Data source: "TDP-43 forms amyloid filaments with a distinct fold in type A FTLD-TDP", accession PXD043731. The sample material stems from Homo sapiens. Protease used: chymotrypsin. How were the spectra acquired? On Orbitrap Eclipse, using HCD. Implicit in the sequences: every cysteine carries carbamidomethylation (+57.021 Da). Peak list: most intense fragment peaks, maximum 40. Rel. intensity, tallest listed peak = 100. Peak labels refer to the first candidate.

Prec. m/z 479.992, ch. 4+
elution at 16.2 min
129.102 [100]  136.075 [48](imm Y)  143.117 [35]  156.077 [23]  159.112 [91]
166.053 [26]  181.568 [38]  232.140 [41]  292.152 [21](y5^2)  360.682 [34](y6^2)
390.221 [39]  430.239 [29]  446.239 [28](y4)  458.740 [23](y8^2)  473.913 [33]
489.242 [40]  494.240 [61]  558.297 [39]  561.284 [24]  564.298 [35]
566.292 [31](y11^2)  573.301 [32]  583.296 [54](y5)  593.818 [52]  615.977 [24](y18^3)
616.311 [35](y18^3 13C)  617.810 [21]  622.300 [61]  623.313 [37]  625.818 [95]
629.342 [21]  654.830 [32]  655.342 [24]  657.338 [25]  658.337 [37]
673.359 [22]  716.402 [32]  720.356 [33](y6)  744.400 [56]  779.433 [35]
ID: AGGRPPSYAGSPVHHAAER
Estimated probability: 0.90
Modified residues: none | Chemical formula: C82H125N29O25 | Calculated mass: 1915.9401 Da | Bonds covered: 6 of 18 | From protein: SRC kinase signaling inhibitor 1 (SRCIN1, Q9C0H9) | Organism: Homo sapiens | Measured neutral mass: 1915.939 Da | Peptide ends: one end was not made by the enzyme